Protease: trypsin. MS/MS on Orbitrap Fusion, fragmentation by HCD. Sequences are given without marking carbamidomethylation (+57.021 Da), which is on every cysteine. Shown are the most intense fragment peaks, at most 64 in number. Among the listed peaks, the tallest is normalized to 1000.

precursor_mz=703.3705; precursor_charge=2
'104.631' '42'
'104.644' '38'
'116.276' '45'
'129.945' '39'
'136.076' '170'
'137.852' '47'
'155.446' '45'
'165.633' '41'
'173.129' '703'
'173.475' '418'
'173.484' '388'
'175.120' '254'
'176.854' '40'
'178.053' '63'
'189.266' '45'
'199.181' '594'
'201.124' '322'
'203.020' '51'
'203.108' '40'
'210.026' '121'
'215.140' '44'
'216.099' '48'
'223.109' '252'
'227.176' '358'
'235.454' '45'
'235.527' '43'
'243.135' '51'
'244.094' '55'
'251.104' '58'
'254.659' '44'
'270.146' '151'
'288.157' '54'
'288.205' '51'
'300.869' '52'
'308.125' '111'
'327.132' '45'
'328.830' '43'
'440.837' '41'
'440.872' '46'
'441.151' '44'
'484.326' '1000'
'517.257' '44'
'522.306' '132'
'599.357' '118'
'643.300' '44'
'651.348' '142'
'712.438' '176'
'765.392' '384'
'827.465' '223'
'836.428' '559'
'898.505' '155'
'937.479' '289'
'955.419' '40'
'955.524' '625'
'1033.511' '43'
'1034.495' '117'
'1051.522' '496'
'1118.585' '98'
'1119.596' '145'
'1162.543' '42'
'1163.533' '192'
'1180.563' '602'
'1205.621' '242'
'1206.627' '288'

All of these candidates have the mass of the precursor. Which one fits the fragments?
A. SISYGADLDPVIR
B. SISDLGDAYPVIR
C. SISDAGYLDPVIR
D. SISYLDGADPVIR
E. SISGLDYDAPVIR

A

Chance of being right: 99%
Ion assignments: 136.076: Imm-Y; 173.129: a2; 175.120: y1; 201.124: b2; 244.094: GAD internal; 270.146: b3-H2O; 288.157: b3; 288.205: y2; 308.125: SYG internal; 484.326: y4; 599.357: y5; 651.348: y12-NH3^2+; 712.438: y6; 827.465: y7; 898.505: y8; 955.524: y9; 1118.585: y10; 1205.621: y11; 1206.627: y11 iso1